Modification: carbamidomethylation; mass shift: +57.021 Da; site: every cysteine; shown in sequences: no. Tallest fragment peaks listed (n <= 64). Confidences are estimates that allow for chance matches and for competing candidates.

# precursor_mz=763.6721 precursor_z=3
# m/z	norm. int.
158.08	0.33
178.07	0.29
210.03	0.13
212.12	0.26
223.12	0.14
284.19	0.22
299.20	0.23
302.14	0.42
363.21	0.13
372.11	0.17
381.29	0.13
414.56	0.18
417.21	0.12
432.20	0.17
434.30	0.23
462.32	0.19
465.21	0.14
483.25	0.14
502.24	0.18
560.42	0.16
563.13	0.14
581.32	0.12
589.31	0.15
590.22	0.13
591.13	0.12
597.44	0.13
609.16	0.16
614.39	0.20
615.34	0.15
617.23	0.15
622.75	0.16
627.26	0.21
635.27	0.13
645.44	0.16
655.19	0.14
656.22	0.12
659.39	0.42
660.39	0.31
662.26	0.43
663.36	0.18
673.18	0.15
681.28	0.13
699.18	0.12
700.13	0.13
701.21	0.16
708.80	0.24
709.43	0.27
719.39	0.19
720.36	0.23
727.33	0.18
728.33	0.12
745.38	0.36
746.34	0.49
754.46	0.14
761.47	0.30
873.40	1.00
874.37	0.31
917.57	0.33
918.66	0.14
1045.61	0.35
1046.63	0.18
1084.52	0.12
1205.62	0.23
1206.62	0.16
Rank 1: TRDECPNPNCGAGVFMAQHK (0.99)
Modified residues: only the fixed ones; Elemental formula: C93H145N31O31S3; Calculated monoisotopic mass: 2287.9885 Da; Mass error: +2.6 ppm; Bonds covered: 10 of 19
Fragment annotation:
284.19: y2+
381.29: y6++
483.25: y4+
502.24: b4+
614.39: y5+
622.75: b10++
662.26: b5+
663.36: b5+ 13C
708.80: y13++
761.47: y6+
873.40: b7+
874.37: b7+ 13C
917.57: y8+
918.66: y8+ 13C
1045.61: y10+
1046.63: y10+ 13C
1084.52: b9+
1205.62: y11+
1206.62: y11+ 13C

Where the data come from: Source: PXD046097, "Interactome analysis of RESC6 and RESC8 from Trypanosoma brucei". Sample species: Trypanosoma brucei. Sample conditions: strain: procyclic form 29-13; material: mitochondrial extract; extract: streptavidin pulldown of biotinylated proteins; genotype: parental (no TurboID). Proteolysis was carried out with trypsin. Tandem mass spectra were obtained on Orbitrap Fusion Lumos by means of HCD fragmentation. Low-resolution MS/MS; allow 0.5 m/z on fragment masses.